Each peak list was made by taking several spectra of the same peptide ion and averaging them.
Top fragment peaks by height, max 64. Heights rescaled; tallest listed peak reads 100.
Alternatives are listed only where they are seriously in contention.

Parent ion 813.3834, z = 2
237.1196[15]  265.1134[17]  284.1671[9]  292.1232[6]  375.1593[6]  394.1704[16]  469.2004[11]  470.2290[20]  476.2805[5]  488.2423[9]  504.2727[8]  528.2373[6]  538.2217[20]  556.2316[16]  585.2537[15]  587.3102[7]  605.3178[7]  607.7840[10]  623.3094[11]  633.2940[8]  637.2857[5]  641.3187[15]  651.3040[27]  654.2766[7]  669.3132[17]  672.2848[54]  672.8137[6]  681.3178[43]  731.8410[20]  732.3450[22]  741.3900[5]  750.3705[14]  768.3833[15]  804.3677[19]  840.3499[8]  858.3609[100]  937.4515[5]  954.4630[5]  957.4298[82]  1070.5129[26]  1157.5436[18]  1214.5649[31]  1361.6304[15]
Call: YTFGSIVWSDGEHK - 0.99
Molecular formula: C75H104N18O23
Calculated mass: 1624.7522 Da
Matched intensity: 89%
Annotated peaks: 237.1196 -> a2, 265.1134 -> b2, 284.1671 -> y2, 292.1232 -> internal-FGS, 394.1704 -> b3-H2O, 469.2004 -> b4, 470.2290 -> y4, 528.2373 -> a5, 538.2217 -> b5-H2O, 556.2316 -> b5, 585.2537 -> y5, 607.7840 -> y11^2, 641.3187 -> a6, 651.3040 -> b6-H2O, 654.2766 -> y6-H2O, 669.3132 -> b6, 672.2848 -> y6, 681.3178 -> y12^2, 731.8410 -> y13^2, 732.3450 -> y13^2 13C, 750.3705 -> b7-H2O, 768.3833 -> b7, 804.3677 -> prec-H2O^2, 840.3499 -> y7-H2O, 858.3609 -> y7, 954.4630 -> b8, 957.4298 -> y8, 1070.5129 -> y9, 1157.5436 -> y10, 1214.5649 -> y11, 1361.6304 -> y12

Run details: Sample organism: Zea mays. Ion dissociation was performed by CID.